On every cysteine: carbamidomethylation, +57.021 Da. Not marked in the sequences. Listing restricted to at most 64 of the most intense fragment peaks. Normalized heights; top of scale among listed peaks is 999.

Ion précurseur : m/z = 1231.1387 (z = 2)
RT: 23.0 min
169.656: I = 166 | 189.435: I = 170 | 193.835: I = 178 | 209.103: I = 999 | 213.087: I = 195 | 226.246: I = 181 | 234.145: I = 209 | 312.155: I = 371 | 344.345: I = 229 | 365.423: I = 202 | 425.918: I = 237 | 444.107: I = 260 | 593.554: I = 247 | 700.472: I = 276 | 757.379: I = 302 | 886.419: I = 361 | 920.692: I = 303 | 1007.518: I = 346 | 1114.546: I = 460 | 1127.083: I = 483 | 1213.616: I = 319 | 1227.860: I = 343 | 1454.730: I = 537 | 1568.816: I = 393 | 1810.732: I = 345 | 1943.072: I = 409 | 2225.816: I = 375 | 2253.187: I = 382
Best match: AHPDVFNLLLQVLDEGHLTDSK, probability 0.90
Elemental formula: C110H173N29O35 | Explained intensity: 54% | Bonds covered: 7 of 21 | Protein: Chaperone protein ClpB (clpB, P71404) | Position in protein: 682-703 | Observed mass: 2460.263 Da
Assignments: 209.10 -> b2 | 213.09 -> PD internal | 234.15 -> y2 | 312.16 -> PDV internal | 757.38 -> y7 | 886.42 -> y8 | 1007.52 -> b9 | 1114.55 -> y10 | 1127.08 -> y20++ | 1213.62 -> y11 | 1454.73 -> y13 | 2253.19 -> y20

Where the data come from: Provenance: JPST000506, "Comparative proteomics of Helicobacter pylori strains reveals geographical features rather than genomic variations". Digestion protease: trypsin.